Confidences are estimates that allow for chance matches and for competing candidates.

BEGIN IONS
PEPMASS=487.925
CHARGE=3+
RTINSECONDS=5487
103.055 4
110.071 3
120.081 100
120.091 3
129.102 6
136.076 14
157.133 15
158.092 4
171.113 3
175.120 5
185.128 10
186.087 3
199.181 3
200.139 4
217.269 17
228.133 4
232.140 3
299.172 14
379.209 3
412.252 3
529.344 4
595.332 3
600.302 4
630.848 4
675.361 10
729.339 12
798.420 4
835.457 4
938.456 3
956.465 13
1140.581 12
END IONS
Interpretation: IANIEKEINDFVG
Confidence: fairly high
Calculated mass: 1460.7511 Da | Intensity explained: 57% | Cleavages seen: 4 of 12 | From protein: Phosphoglucomutase (IGS65_002860, A0AAX1K4R5) | Position in protein: 559-571 | Order not shown by the fragments: I1-A2, E5-D10, F11-G13
Peak assignments:
Imm-F	120.081
a2	157.133
AN-CO internal	158.092
b2	185.128
AN internal	186.087
NI-CO internal	200.139
NI internal	228.133
b3	299.172
b4	412.252
b10	1140.581

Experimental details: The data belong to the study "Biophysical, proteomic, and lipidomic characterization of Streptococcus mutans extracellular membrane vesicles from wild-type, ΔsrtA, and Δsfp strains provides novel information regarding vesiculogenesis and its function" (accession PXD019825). Species of origin: Streptococcus mutans serotype C. Sample conditions: material: cytoplasmic membrane; medium: Terleckyj defined medium; genotype: srtA deletion. Digested with trypsin. Data were collected on Q Exactive HF.